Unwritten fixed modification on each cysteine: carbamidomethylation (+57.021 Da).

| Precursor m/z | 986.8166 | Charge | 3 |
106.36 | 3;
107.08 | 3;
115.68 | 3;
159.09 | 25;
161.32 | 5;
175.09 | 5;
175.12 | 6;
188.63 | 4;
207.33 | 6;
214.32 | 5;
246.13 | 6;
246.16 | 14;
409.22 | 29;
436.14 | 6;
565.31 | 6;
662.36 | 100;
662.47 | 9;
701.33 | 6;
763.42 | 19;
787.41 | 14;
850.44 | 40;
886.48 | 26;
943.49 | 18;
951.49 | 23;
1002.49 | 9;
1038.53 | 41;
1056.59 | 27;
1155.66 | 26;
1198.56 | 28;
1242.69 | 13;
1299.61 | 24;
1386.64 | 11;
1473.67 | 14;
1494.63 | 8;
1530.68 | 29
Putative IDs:
  KNGAW[Oxidation]TLVGIVSWGSSTCSTSTPGVYAR (prob. 65%)
  anything else (prob. 35%)
Observed mass: 2957.428 Da
Peak annotations:
175.12	y1
246.16	y2
409.22	y3
565.31	y5
662.36	y6
763.42	y7
850.44	y8
951.49	y9
1038.53	y10
1198.56	y11
1299.61	y12
1386.64	y13
1473.67	y14
1530.68	y15
787.41	b7
886.48	b8
943.49	b9
1056.59	b10
1155.66	b11
1242.69	b12
159.09	Imm-W

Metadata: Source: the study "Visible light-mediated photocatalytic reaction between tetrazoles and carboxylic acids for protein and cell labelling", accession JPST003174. Cleaved with trypsin. Acquired with HCD fragmentation.